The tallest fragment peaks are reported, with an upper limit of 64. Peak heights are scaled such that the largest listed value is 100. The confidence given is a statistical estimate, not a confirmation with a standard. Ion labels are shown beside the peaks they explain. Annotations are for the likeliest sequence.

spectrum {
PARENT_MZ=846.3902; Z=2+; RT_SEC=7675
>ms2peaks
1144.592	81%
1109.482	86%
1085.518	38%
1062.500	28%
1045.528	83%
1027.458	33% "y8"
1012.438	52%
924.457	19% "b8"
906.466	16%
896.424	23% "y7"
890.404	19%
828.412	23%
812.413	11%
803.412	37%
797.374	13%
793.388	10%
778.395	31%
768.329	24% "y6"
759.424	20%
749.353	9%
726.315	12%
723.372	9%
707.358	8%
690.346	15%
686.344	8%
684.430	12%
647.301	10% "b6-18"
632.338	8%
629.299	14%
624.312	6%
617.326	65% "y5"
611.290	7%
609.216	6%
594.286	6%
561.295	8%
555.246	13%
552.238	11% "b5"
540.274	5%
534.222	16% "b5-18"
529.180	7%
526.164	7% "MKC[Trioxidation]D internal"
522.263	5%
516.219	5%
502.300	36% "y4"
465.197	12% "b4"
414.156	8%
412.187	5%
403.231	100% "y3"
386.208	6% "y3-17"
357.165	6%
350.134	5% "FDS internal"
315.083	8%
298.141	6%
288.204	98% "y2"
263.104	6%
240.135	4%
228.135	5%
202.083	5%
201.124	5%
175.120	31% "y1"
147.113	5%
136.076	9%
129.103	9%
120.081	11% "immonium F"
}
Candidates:
#1 TTFDSIMKC[Trioxidation]DVDIR	strong, 90%
Mods: trioxidation on C9; Chemical formula: C69H114N18O27S2; Precursor error: +6.9 ppm; Explained intensity: 39%; Bonds covered: 10 of 13; Species: Toxoplasma gondii; Measured neutral mass: 1690.766 Da; Order not fixed by the main ion series: T1-D4

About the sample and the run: Organisms in this study: Homo sapiens and Toxoplasma gondii RH. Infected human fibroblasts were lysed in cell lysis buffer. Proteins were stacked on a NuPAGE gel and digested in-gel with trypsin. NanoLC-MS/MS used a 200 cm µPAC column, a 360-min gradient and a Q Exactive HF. Experimental condition: strain: RH AP2XII-1 mAID / AP2XI-2 mAID; material: infected human foreskin fibroblast cells; genotype: AP2XII-1 and AP2XI-2 conditional double knockdown (auxin-inducible degron); treatment: indole-3-acetic acid (AP2 depletion); time: 48 h; medium: DMEM with 10% fetal bovine serum. Digestion enzyme: trypsin. The experiment used Q Exactive HF as its mass spectrometer.